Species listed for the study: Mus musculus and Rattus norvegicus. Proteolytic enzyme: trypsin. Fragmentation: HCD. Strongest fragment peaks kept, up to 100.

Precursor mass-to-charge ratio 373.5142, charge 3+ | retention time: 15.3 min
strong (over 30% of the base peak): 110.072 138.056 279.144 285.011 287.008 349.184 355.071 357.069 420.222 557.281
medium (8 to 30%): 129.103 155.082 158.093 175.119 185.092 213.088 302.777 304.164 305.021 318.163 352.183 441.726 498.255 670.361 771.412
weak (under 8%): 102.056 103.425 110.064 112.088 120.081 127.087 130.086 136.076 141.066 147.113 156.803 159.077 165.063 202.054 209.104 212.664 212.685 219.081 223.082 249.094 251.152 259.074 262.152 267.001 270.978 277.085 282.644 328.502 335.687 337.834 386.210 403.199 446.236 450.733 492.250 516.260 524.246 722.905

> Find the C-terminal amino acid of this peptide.
Arginine, symbol R.

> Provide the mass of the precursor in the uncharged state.
First m/z − 1.00728, then × 3: 1117.521 Da.

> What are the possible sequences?
#1 AM(ox)ETLHASSR (confidence 99%)

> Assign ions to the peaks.
102.056	E immonium
110.072	H immonium
112.088	R-NH3 immonium
155.082	b2-CH4SO
158.093	y1-NH3
175.119	y1
219.081	b2
262.152	y2
279.144	y5^2+
335.687	y6^2+
349.184	y3
352.183	parent-CH4SO^3+
386.210	y7^2+
403.199	y4-NH3
420.222	y4
441.726	y8-H2O^2+
450.733	y8^2+
492.250	y9-CH4SO^2+
498.255	b5-CH4SO
524.246	y9^2+
557.281	y5
670.361	y6
771.412	y7

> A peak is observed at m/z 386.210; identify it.
It is y7^2+ at m/z 386.210: the last 7 residues (TLHASSR), charge 2+.